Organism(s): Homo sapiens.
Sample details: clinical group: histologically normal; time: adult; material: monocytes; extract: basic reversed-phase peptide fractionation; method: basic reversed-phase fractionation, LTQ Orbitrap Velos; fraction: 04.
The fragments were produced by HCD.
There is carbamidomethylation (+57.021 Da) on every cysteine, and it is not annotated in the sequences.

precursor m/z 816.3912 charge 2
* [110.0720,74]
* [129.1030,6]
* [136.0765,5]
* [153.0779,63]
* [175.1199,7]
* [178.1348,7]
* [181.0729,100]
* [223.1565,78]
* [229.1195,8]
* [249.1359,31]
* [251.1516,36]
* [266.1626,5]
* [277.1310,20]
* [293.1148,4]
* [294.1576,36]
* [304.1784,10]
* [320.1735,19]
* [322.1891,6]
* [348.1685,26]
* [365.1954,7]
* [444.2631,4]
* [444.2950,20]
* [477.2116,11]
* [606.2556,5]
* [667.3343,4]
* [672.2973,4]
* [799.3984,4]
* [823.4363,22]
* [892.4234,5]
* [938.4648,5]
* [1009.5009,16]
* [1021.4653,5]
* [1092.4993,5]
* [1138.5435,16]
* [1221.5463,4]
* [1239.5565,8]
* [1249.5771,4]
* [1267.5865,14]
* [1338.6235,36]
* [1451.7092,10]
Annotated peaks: y5 = 667.3343; y6 +R = 823.4363; y7 +D = 938.4648; y8 +A = 1009.5009; y9 +E = 1138.5435; y10 +E = 1267.5865; y11 +A = 1338.6235; y12 +I = 1451.7092; b1 +(+43.01)-H = 181.0729; b2 +I = 294.1576; b3 +A = 365.1954; y2-H2O = 229.1195; y10-H2O = 1249.5771; a1 = 153.0779; a2 = 266.1626; YE internal = 293.1148; Imm-H = 110.0720; Imm-Y = 136.0765
ID: (+43.01)-HIAEEADRKYEEV (0.99)
Molecular formula: C69H106N20O26
Mass error: +5.6 ppm
Share of listed intensity explained: 57%
Cleavages seen: 8 of 12